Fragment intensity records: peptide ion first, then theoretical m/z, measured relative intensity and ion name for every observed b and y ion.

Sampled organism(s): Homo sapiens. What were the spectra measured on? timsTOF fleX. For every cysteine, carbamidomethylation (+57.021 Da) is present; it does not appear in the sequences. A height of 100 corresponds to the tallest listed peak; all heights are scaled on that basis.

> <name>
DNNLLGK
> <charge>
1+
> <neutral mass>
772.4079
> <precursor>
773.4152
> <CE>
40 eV
658.388 / 31 (y6+),
457.204 / 92 (b4+),
430.302 / 100 (y4+),
344.120 / 98 (b3+),
230.077 / 84 (b2+)

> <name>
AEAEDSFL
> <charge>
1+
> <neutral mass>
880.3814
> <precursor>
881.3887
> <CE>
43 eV
810.352 / 40 (y7+),
750.294 / 64 (b7+),
681.309 / 47 (y6+),
610.272 / 77 (y5+),
603.226 / 100 (b6+),
516.194 / 96 (b5+),
481.229 / 51 (y4+),
401.167 / 59 (b4+),
279.170 / 81 (y2+),
272.124 / 92 (b3+)

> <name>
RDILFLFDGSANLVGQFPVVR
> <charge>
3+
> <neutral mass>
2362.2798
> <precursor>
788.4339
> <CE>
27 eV
1235.642 / 12 (b11+),
933.499 / 62 (y17++),
905.524 / 41 (b7+),
901.525 / 34 (y8+),
802.457 / 54 (y7+),
781.422 / 29 (b14++),
731.888 / 100 (b13++),
675.346 / 62 (b12++),
645.372 / 76 (b5+),
617.377 / 11 (y5+),
498.303 / 63 (b4+),
470.309 / 50 (y4+),
373.221 / 82 (y6++)

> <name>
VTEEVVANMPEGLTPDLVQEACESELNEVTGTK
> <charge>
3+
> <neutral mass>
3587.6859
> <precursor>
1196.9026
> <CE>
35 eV
1694.754 / 53 (y15+),
1470.714 / 11 (b14+),
1466.681 / 39 (y27++),
1431.163 / 46 (y26++),
1374.141 / 17 (y25++),
1369.667 / 25 (b13+),
1366.615 / 8 (y12+),
1308.621 / 61 (y24++),
1256.583 / 18 (b12+),
1199.561 / 68 (b11+),
1195.573 / 67 (y22++),
1110.521 / 97 (y20++),
1077.542 / 20 (y10+),
1059.997 / 62 (y19++),
990.510 / 43 (y9+),
973.466 / 96 (b9+),
953.957 / 75 (y17++),
861.468 / 78 (y8+),
847.881 / 100 (y15++),
842.425 / 43 (b8+),
783.851 / 72 (y14++),
748.384 / 38 (y7+),
728.383 / 49 (b7+),
657.345 / 56 (b6+),
634.341 / 68 (y6+),
558.277 / 34 (b5+),
505.298 / 58 (y5+),
459.209 / 58 (b4+),
406.230 / 78 (y4+),
305.182 / 90 (y3+)

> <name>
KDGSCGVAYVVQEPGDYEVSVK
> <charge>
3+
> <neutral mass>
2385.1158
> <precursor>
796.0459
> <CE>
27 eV
1393.642 / 43 (b13+),
1349.658 / 50 (y12+),
1250.590 / 29 (y11+),
1136.541 / 32 (b11+),
1122.531 / 53 (y10+),
1037.472 / 44 (b10+),
1027.462 / 44 (b19++),
993.489 / 100 (y9+),
938.404 / 35 (b9+),
896.436 / 43 (y8+),
841.917 / 65 (y15++),
839.415 / 99 (y7+),
775.340 / 33 (b8+),
704.303 / 41 (b7+),
697.324 / 80 (b13++),
675.333 / 81 (y12++),
632.803 / 90 (b12++),
625.799 / 54 (y11++),
568.774 / 91 (b11++),
561.769 / 7 (y10++),
561.324 / 35 (y5+),
519.240 / 87 (b10++),
497.248 / 66 (y9++)

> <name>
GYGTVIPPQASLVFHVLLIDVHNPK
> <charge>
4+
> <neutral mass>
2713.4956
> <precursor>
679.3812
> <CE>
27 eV
1119.144 / 27 (y20++),
1062.602 / 82 (y19++),
1048.615 / 32 (y9+),
1014.075 / 35 (y18++),
984.515 / 58 (b10+),
965.549 / 32 (y17++),
901.520 / 56 (y16++),
822.485 / 19 (y14++),
822.447 / 77 (y7+),
765.943 / 100 (y13++),
716.409 / 57 (y12++),
709.363 / 31 (y6+),
688.366 / 10 (b7+),
594.336 / 33 (y5+),
591.314 / 17 (b6+),
574.345 / 58 (y10++),
495.267 / 33 (y4+),
478.230 / 32 (b5+),
379.161 / 45 (b4+),
221.092 / 48 (b2+)

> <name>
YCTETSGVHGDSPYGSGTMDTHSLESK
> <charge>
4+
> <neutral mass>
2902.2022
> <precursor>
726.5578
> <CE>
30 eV
916.437 / 9 (y8+),
801.410 / 45 (y7+),
799.293 / 50 (b7+),
603.277 / 55 (y11++),
574.766 / 88 (y10++),
476.271 / 64 (y4+),
458.722 / 100 (y8++),
425.149 / 35 (b3+),
324.101 / 74 (b2+),
234.145 / 59 (y2+)

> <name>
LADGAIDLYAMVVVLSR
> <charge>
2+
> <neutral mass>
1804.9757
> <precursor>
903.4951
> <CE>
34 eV
1332.687 / 40 (b13+),
1265.692 / 25 (y11+),
1150.665 / 43 (y10+),
1134.550 / 16 (b11+),
1037.581 / 37 (y9+),
874.518 / 69 (y8+),
803.481 / 33 (y7+),
769.409 / 46 (b8+),
672.440 / 100 (y6+),
656.325 / 45 (b7+),
573.372 / 57 (y5+),
541.298 / 41 (b6+),
474.303 / 70 (y4+),
375.235 / 80 (y3+),
300.155 / 18 (b3+)

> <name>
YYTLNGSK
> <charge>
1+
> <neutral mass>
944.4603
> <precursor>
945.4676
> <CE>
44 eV
799.362 / 32 (b7+),
712.330 / 68 (b6+),
619.341 / 39 (y6+),
518.293 / 9 (y5+),
428.182 / 76 (b3+),
405.209 / 100 (y4+)

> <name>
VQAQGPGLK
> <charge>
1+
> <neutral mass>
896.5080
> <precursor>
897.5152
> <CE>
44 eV
751.410 / 62 (b8+),
670.388 / 63 (y7+),
638.326 / 24 (b7+),
599.351 / 33 (y6+),
471.293 / 100 (y5+),
414.271 / 42 (y4+)